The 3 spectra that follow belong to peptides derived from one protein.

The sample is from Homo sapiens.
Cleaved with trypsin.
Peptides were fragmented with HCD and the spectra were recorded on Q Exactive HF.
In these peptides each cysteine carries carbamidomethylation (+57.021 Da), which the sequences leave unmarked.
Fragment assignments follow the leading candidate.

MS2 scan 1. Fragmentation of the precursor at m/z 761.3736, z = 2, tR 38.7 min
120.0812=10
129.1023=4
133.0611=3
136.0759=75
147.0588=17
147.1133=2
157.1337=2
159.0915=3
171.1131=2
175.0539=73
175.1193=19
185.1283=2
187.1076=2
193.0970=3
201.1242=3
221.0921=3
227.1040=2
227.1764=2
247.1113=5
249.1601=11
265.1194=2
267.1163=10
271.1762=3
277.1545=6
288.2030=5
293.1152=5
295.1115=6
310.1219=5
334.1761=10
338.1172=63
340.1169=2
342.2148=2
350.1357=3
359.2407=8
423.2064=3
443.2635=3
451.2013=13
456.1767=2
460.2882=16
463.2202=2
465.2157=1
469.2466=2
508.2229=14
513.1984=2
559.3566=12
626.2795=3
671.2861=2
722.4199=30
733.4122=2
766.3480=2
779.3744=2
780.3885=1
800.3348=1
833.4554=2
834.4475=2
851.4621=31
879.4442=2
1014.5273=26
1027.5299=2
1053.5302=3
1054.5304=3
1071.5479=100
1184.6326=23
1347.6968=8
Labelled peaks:
  175.1193 y1+
  288.2030 y2+
  359.2407 y3+
  460.2882 y4+
  559.3566 y5+
  722.4199 y6+
  851.4621 y7+
  1014.5273 y8+
  1071.5479 y9+
  1184.6326 y10+
  1347.6968 y11+
  175.0539 b1+
  338.1172 b2+
  451.2013 b3+
  508.2229 b4+
  671.2861 b5+
  800.3348 b6+
  271.1762 y2-NH3+
  342.2148 y3-NH3+
  443.2635 y4-NH3+
  833.4554 y7-H2O+
  1053.5302 y9-H2O+
  1054.5304 y9-NH3+
  147.0588 a1+
  310.1219 a2+
  423.2064 a3+
  157.1337 int AI-CO
  171.1131 int LG
  185.1283 int AI
  193.0970 int GY-CO
  201.1242 int VT
  221.0921 int GY
  249.1601 int YL-CO
  265.1194 int YE-CO
  277.1545 int YL
  293.1152 int YE
  334.1761 int YLG
  350.1357 int GYE
  456.1767 int YEY
  463.2202 int LGYE
  513.1984 int GYEY
  136.0759 imm. Y
Suggested sequence: (carb)-MYLGYEYVTAIR
ID confidence: high

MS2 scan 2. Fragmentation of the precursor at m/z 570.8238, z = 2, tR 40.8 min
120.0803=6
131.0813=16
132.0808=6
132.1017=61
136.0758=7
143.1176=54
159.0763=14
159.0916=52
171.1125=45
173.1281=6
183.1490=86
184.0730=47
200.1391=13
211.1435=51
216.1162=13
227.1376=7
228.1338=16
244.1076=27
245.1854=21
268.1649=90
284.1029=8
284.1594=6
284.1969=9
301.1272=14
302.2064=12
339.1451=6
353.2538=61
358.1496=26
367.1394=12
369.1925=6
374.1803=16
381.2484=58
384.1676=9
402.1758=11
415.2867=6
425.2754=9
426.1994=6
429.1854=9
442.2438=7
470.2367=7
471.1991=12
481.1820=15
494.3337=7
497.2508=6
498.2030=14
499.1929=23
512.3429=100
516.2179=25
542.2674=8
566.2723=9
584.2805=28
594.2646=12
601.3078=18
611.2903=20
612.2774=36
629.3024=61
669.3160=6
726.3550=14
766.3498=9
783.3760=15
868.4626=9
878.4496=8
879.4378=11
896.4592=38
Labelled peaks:
  132.1017 y1+
  245.1854 y2+
  302.2064 y3+
  415.2867 y4+
  512.3429 y5+
  159.0763 b2+
  402.1758 b4+
  516.2179 b5+
  629.3024 b6+
  726.3550 b7+
  896.4592 b9+
  284.1969 y3-H2O+
  384.1676 b4-H2O+
  498.2030 b5-H2O+
  499.1929 b5-NH3+
  611.2903 b6-H2O+
  612.2774 b6-NH3+
  878.4496 b9-H2O+
  879.4378 b9-NH3+
  131.0813 a2+
  374.1803 a4+
  601.3078 a6+
  868.4626 a9+
  268.1649 int PIG
  358.1496 int GWN
  381.2484 int IPIG
  429.1854 int AGWN
  159.0916 imm. W
Suggested sequence: SAGWNIPIGLL
ID confidence: very high

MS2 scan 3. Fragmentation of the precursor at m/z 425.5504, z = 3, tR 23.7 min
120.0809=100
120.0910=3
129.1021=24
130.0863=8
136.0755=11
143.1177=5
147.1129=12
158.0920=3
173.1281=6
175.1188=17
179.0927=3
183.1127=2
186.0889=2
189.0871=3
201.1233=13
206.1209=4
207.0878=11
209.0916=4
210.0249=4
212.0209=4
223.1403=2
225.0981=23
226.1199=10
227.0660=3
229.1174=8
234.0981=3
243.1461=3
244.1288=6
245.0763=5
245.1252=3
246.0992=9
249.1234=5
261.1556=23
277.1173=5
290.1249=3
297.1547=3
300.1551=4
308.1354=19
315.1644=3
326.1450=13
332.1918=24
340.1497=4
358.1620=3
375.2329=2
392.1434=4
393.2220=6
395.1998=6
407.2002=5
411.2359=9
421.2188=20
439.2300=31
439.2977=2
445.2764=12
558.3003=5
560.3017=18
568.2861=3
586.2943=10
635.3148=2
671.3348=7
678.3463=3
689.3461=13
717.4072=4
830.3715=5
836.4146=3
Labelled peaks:
  147.1129 y1+
  261.1556 y2+
  332.1918 y3+
  445.2764 y4+
  223.1403 y4++
  560.3017 y5+
  689.3461 y6+
  836.4146 y7+
  225.0981 b2+
  326.1450 b3+
  439.2300 b4+
  586.2943 b5+
  830.3715 b7+
  129.1021 y1-H2O+
  130.0863 y1-NH3+
  243.1461 y2-H2O+
  244.1288 y2-NH3+
  315.1644 y3-NH3+
  671.3348 y6-H2O+
  207.0878 b2-H2O+
  308.1354 b3-H2O+
  421.2188 b4-H2O+
  568.2861 b5-H2O+
  411.2359 a4+
  558.3003 a5+
  158.0920 int AN-CO
  186.0889 int AN
  189.0871 int ST
  201.1233 int N(deam)L-CO
  227.0660 int EN(deam)-H2O
  229.1174 int N(deam)L
  245.0763 int EN(deam)
  249.1234 int FE-CO
  277.1173 int FE
  300.1551 int N(deam)LA
  340.1497 int EN(deam)L-H2O
  358.1620 int EN(deam)L
  392.1434 int FEN(deam)
  120.0809 imm. F
Suggested sequence: HSTIFEN(deam)LANK
ID confidence: very high

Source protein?
Serotransferrin (TF, P02787).

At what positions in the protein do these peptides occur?
SAGWNIPIGLL (144-154), HSTIFENLANK (226-236), MYLGYEYVTAIR (332-343).

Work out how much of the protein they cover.
The sequence coverage is 34 of 698 residues, equal to 5%.